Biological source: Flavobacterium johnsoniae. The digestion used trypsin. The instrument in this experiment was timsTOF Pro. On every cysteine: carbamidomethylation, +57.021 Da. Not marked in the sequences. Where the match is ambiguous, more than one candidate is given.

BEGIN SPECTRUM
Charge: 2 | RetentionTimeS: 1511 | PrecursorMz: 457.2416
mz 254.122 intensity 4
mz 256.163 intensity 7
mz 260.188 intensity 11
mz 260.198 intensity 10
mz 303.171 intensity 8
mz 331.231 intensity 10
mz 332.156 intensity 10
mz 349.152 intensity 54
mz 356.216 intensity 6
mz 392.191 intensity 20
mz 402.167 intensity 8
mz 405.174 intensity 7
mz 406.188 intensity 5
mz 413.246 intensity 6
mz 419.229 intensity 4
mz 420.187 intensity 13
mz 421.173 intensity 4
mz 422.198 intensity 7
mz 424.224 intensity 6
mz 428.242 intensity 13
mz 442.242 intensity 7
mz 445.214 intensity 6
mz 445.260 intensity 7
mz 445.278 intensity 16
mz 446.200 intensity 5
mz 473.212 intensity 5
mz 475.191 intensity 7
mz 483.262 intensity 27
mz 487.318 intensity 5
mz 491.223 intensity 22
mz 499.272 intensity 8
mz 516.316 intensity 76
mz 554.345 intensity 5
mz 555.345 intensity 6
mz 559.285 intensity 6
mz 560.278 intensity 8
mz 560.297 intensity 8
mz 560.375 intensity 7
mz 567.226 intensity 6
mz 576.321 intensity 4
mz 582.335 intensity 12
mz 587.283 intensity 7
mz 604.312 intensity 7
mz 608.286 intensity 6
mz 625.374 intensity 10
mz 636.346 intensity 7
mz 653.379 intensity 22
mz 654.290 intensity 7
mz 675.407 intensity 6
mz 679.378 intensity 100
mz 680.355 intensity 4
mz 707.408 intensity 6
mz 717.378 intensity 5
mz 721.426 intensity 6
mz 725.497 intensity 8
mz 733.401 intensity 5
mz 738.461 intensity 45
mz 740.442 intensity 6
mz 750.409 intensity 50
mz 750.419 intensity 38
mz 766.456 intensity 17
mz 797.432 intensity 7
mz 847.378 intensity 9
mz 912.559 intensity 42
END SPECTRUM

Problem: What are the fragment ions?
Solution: y2+ at 260.198; internal-YAN at 349.152; internal-AYAN at 420.187; y4+ at 445.278; y5+ at 516.316; b6+ at 654.290; y6+ at 679.378; y7+ at 750.419

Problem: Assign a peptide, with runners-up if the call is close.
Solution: YAYANAIK (almost certain)

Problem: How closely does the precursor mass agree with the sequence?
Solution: Since the calculated m/z is 457.2425, the error works out to -2.0 ppm.

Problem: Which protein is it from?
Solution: Tetratricopeptide repeat-containing protein (SAMN05444388_10994, A0A1M5S280), residues 76 to 83; the same sequence is also encoded elsewhere (other genes: 1).

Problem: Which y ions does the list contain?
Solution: y2, y4, y5, y6 and y7.